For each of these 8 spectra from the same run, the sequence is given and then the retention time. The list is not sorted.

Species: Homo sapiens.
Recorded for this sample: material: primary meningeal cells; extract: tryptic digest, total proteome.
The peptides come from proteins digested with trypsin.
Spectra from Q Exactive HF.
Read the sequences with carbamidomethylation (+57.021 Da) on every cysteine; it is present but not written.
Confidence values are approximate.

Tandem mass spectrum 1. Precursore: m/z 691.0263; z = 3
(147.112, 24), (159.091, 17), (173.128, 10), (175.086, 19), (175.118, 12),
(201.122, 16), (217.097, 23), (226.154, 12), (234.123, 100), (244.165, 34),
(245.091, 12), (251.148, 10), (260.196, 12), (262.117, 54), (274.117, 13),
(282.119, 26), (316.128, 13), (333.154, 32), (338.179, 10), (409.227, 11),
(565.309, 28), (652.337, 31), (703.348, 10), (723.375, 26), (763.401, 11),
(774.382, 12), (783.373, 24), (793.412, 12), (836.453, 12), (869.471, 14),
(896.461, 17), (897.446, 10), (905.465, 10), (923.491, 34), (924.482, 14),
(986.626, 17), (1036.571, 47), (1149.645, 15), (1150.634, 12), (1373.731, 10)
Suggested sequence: NFAAFFSHILSLASPSHPK
Match probability: 99%
Assignments: {"147.11": "y1", "244.17": "y2", "565.31": "y5", "652.34": "y6", "723.38": "y7", "836.45": "y8", "923.49": "y9", "1036.57": "y10", "1149.65": "y11", "1373.73": "y13", "262.12": "b2", "333.15": "b3", "226.15": "y2-H2O", "245.09": "b2-NH3", "316.13": "b3-NH3", "793.41": "b15-H2O²⁺", "234.12": "a2", "173.13": "int(LS-CO)", "201.12": "int(LS)", "251.15": "int(HI)", "338.18": "int(SHI)"}
RT: 130.9 min

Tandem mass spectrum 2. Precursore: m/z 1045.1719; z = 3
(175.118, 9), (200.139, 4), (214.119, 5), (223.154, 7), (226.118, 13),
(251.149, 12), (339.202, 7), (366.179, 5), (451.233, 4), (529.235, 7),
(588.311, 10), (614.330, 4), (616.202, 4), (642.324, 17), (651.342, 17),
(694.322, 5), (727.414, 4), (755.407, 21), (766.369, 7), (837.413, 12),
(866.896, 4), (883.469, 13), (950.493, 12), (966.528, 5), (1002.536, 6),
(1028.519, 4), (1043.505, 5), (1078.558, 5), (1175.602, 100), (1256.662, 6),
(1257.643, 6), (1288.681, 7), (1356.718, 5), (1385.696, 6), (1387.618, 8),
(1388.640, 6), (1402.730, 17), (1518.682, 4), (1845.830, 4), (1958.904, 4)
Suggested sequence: HLDYLIQCTNEMNVNIPQLADSLFER
Match probability: 99%
Assignments: {"175.12": "y1", "451.23": "y3", "226.12": "y3²⁺", "651.34": "y5", "766.37": "y6", "837.41": "y7", "950.49": "y8", "1078.56": "y9", "1175.60": "y10", "588.31": "y10²⁺", "1288.68": "y11", "1402.73": "y12", "251.15": "b2", "366.18": "b3", "529.24": "b4", "642.32": "b5", "755.41": "b6", "883.47": "b7", "1043.51": "b8", "1387.62": "b11", "694.32": "b11²⁺", "1518.68": "b12", "1845.83": "b15", "1958.90": "b16", "1385.70": "y12-NH3", "223.15": "a2", "614.33": "a5", "727.41": "a6", "214.12": "int(NV)", "339.20": "int(IPQ)"}
RT: 133.7 min

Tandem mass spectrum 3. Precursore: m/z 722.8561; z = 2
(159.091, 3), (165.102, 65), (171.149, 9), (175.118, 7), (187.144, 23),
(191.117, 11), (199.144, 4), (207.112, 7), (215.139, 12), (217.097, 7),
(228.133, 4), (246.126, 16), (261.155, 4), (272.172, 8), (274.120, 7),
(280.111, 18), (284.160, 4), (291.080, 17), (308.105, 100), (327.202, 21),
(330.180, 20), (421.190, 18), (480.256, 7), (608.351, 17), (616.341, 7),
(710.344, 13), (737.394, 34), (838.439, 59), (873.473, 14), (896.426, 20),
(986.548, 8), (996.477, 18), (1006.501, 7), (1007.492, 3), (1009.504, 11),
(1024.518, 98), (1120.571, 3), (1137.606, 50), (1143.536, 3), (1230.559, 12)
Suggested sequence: FCIWTESAFRK
Match probability: 99%
Assignments: {"608.35": "y5", "737.39": "y6", "838.44": "y7", "1024.52": "y8", "1137.61": "y9", "308.11": "b2", "421.19": "b3", "1006.50": "y8-H2O", "1007.49": "y8-NH3", "1120.57": "y9-NH3", "280.11": "a2", "246.13": "int(CI-CO)", "274.12": "int(CI)", "159.09": "imm. W"}
RT: 94.7 min

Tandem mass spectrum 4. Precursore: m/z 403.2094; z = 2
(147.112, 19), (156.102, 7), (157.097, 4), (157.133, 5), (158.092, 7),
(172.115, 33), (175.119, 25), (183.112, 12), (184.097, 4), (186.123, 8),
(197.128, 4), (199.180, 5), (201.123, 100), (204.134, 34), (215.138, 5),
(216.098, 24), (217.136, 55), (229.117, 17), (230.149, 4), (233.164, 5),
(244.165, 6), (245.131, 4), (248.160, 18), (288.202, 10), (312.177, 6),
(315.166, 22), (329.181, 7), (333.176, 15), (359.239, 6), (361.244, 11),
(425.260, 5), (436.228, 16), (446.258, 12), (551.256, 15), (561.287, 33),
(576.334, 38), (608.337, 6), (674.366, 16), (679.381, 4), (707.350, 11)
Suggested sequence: MIDIEGK
Match probability: 99%
Assignments: {"147.11": "y1", "204.13": "y2", "333.18": "y3", "446.26": "y4", "561.29": "y5", "674.37": "y6", "245.13": "b2", "186.12": "y2-H2O", "315.17": "y3-H2O", "217.14": "a2"}
RT: 60.4 min

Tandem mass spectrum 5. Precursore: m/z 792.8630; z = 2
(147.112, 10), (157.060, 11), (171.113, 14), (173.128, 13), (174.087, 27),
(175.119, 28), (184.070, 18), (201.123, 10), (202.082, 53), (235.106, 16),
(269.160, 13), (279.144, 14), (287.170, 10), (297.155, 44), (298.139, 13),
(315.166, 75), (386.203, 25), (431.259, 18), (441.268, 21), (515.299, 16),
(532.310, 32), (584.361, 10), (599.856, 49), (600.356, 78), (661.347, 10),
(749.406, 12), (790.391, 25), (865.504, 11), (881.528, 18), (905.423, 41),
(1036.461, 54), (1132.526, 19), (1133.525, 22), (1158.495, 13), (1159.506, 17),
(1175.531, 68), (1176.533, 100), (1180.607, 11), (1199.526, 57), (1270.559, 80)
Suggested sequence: NSIAYMDEETGNLK
Match probability: 99%
Assignments: {"147.11": "y1", "431.26": "y4", "532.31": "y5", "661.35": "y6", "790.39": "y7", "905.42": "y8", "1036.46": "y9", "1199.53": "y10", "1270.56": "y11", "202.08": "b2", "315.17": "b3", "386.20": "b4", "184.07": "b2-H2O", "297.16": "b3-H2O", "298.14": "b3-NH3", "174.09": "a2", "287.17": "a3", "173.13": "int(SI-CO)", "201.12": "int(SI)", "235.11": "int(AY)"}
RT: 78.6 min

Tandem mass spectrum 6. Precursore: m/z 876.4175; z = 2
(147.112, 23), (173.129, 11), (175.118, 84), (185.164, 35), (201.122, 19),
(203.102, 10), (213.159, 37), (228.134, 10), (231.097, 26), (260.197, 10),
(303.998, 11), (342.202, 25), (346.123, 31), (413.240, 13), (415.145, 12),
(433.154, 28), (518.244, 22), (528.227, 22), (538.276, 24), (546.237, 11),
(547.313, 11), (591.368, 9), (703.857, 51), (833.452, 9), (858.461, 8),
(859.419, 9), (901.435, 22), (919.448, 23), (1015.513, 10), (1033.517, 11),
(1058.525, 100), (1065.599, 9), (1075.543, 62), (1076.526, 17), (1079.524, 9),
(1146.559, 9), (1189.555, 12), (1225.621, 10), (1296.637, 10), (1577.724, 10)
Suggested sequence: TEDSLMPEEEFLRR
Match probability: 99%
Assignments: {"175.12": "y1", "591.37": "y4", "1075.54": "y8", "538.28": "y8²⁺", "703.86": "y11²⁺", "231.10": "b2", "346.12": "b3", "433.15": "b4", "546.24": "b5", "1577.72": "b13", "1058.53": "y8-NH3", "1189.56": "y9-NH3", "415.15": "b4-H2O", "528.23": "b5-H2O", "203.10": "a2", "518.24": "a5", "173.13": "int(SL-CO)", "201.12": "int(SL)"}
RT: 95.9 min

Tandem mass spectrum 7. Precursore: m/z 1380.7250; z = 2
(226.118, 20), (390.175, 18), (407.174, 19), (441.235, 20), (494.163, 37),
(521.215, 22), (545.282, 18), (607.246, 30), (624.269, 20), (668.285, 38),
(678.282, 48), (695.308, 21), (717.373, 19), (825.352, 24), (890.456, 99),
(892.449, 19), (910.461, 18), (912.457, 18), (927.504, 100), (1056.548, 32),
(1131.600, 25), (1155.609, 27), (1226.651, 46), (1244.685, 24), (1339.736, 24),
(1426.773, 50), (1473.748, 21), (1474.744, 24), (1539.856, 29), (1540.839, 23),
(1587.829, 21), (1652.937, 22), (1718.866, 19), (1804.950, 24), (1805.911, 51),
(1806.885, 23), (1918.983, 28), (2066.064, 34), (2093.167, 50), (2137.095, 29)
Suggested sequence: MFQNFPTELLLSLAVEPLTANFHK
Match probability: 99%
Assignments: {"545.28": "y4", "717.37": "y6", "927.50": "y8", "1056.55": "y9", "1155.61": "y10", "1226.65": "y11", "1339.74": "y12", "1426.77": "y13", "1539.86": "y14", "1652.94": "y15", "2093.17": "y19", "407.17": "b3", "521.22": "b4", "668.29": "b5", "1587.83": "b14-H2O", "390.18": "int(FQN)", "441.24": "int(PTEL)"}
RT: 146.7 min

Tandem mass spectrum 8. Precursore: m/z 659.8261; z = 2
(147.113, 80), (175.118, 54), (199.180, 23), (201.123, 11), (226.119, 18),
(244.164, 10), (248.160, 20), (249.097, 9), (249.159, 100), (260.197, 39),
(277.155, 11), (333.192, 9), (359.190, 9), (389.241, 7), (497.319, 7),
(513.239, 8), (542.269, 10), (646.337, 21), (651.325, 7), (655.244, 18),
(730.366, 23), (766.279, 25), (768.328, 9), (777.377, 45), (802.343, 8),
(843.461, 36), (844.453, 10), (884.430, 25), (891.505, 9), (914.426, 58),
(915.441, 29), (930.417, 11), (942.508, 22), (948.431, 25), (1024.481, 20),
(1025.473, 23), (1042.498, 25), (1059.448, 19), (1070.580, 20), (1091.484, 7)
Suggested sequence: YIQHMEQELK
Match probability: 99%
Assignments: {"147.11": "y1", "260.20": "y2", "389.24": "y3", "646.34": "y5", "777.38": "y6", "914.43": "y7", "1042.50": "y8", "277.16": "b2", "542.27": "b4", "802.34": "b6", "930.42": "b7", "1059.45": "b8", "1024.48": "y8-H2O", "1025.47": "y8-NH3", "513.24": "y8-NH3²⁺", "249.16": "a2", "651.33": "precursor-NH3²⁺"}
RT: 54.4 min